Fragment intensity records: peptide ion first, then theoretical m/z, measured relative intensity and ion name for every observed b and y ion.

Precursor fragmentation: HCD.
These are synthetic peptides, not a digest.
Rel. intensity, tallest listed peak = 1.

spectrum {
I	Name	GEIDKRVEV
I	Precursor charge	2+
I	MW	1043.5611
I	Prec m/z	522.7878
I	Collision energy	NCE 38
m/z;Intensity;assignment
118.086;0.14;y1
187.071;0.35;b2
247.129;0.02;y2
300.155;0.04;b3
315.700;0.08;y5++
350.193;0.04;b6++
373.214;0.09;y6++
415.182;0.02;b4
429.756;0.17;y7++
464.248;0.03;b8++
494.277;0.03;y8++
502.298;0.16;y4
630.393;0.96;y5
699.378;0.05;b6
745.420;1.00;y6
858.504;0.34;y7
927.489;0.03;b8
}

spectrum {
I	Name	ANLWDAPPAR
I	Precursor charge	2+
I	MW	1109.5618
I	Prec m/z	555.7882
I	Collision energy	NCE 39
m/z;Intensity;assignment
175.119;0.21;y1
186.087;0.79;b2
246.156;0.02;y2
299.171;0.12;b3
343.209;0.06;y3
440.262;0.47;y4
485.251;0.02;b4
511.299;1.00;y5
626.326;0.48;y6
812.405;0.27;y7
925.489;0.06;y8
}

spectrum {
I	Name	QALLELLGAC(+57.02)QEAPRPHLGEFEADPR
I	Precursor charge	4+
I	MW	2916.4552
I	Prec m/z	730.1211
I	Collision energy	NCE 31
m/z;Intensity;assignment
175.119;0.03;y1
200.103;0.07;b2
272.172;1.00;y2
313.187;0.10;b3
387.199;0.01;y3
426.271;0.01;b4
458.236;0.01;y4
555.314;0.02;b5
587.278;0.01;y5
634.307;0.01;y11++
668.398;0.02;b6
670.315;0.01;y17+++
693.994;0.01;y18+++
712.357;0.01;y12++
713.001;0.02;y19+++
734.347;0.01;y6
750.696;0.01;y20+++
760.884;0.03;y13++
781.482;0.01;b7
788.390;0.01;y21+++
796.402;0.02;y14++
831.404;0.01;y22+++
844.429;0.01;b23+++
860.924;0.02;y15++
869.099;0.01;y23+++
920.411;0.01;y8
924.953;0.02;y16++
1004.968;0.02;y17++
1033.495;0.01;y9
1040.487;0.01;y18++
1068.998;0.03;y19++
1125.540;0.01;y20++
1182.082;0.01;y21++
1246.603;0.01;y22++
}

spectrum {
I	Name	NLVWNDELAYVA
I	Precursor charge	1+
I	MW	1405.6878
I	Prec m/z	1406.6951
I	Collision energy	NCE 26
m/z;Intensity;assignment
327.203;0.73;b3
871.394;0.70;b7
1055.516;0.82;b9
1218.579;1.00;b10
}

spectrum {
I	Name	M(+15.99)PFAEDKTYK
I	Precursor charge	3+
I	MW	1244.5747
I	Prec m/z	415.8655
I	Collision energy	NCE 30
m/z;Intensity;assignment
147.113;0.43;y1
206.116;0.02;y3++
245.095;0.08;b2
270.163;0.21;y4++
310.176;0.22;y2
327.676;0.63;y5++
392.198;0.06;y6++
411.224;0.59;y3
427.716;1.00;y7++
463.201;0.07;b4
501.251;0.30;y8++
539.319;0.17;y4
549.777;0.42;y9++
592.244;0.05;b5
654.346;0.30;y5
707.271;0.02;b6
783.388;0.23;y6
854.425;0.38;y7
1001.494;0.17;y8
}

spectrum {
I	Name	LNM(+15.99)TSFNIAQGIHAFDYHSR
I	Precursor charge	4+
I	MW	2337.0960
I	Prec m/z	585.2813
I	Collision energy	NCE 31
m/z;Intensity;assignment
175.119;0.04;y1
228.134;0.14;b2
262.151;0.05;y2
281.640;0.15;y4++
344.826;0.01;y8+++
375.170;0.05;b3
399.210;0.05;y3
401.528;0.01;y10+++
412.688;0.05;y6++
444.214;0.02;y11+++
448.206;0.03;y7++
467.893;0.08;y12+++
476.217;0.04;b4
505.588;0.03;y13+++
516.736;0.25;y8++
562.273;0.14;y4
563.249;0.09;b5
573.278;0.05;y9++
592.625;0.01;y15+++
601.789;0.33;y10++
665.818;0.27;y11++
677.300;0.06;y5
692.991;0.01;b18+++
701.337;1.00;y12++
710.318;0.06;b6
757.875;0.21;b14++
757.879;0.21;y13++
814.900;0.17;y14++
824.361;0.30;b7
824.369;0.30;y6
888.434;0.03;y15++
888.922;0.05;b16++
895.406;0.14;y7
931.950;0.04;y16++
937.445;0.02;b8
982.474;0.03;y17++
1032.465;0.10;y8
1202.570;0.03;y10
}

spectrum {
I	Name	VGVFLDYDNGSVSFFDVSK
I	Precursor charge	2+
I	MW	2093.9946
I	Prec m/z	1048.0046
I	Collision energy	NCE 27
m/z;Intensity;assignment
234.145;0.40;y2
256.166;0.32;b3
333.213;0.11;y3
403.234;0.21;b4
448.240;0.26;y4
516.318;0.12;b5
595.309;0.28;y5
631.345;0.12;b6
742.377;0.25;y6
829.409;0.55;y7
909.435;0.09;b8
920.425;0.11;y16++
928.477;0.27;y8
1015.509;0.08;y9
1072.531;0.38;y10
1186.574;0.45;y11
1301.601;0.58;y12
1464.664;0.62;y13
1579.691;1.00;y14
1692.775;0.27;y15
}

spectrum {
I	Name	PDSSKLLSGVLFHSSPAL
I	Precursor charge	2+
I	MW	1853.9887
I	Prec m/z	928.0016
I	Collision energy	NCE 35
m/z;Intensity;assignment
132.102;0.11;y1
203.139;0.21;y2
213.087;0.54;b2
300.119;0.58;b3
300.192;1.00;y3
387.151;0.44;b4
387.224;0.35;y4
515.246;0.85;b5
611.315;0.88;y6
628.330;0.69;b6
734.893;0.19;b14++
741.414;0.45;b7
758.383;0.15;y7
778.409;0.16;b15++
828.446;0.16;b8
871.467;0.27;y8
879.475;0.10;y17++
984.536;0.23;b10
1027.557;0.22;y10
1097.620;0.13;b11
1114.589;0.34;y11
1227.673;0.40;y12
1244.688;0.26;b12
1340.757;0.22;y13
}